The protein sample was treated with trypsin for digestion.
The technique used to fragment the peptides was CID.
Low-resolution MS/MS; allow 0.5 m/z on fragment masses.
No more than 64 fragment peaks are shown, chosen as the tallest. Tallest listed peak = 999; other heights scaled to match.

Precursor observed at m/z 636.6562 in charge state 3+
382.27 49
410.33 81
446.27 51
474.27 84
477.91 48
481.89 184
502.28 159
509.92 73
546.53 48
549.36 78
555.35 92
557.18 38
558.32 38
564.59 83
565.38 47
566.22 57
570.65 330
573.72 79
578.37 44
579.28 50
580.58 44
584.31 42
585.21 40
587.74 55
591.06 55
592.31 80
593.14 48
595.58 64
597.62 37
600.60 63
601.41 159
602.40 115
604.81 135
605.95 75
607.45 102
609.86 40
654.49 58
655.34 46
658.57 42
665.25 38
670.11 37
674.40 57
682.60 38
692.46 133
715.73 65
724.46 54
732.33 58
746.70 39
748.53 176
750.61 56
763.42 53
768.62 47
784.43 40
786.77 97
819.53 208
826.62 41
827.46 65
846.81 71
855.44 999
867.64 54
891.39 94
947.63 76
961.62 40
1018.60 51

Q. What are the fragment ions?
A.
410.33  y7++
474.27  y8++
502.28  y4
509.92  y9++
601.41  y5
748.53  y6
819.53  y7
855.44  y15++
947.63  y8
961.62  b9
1018.60  y9

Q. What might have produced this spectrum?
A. VVPSDTYQAQAM(ox)VDIVR
ID confidence: 0.99

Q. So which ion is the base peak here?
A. The annotation at m/z 855.44 is y15++, which stands for the last 15 residues (PSDTYQAQAMVDIVR), charge 2+.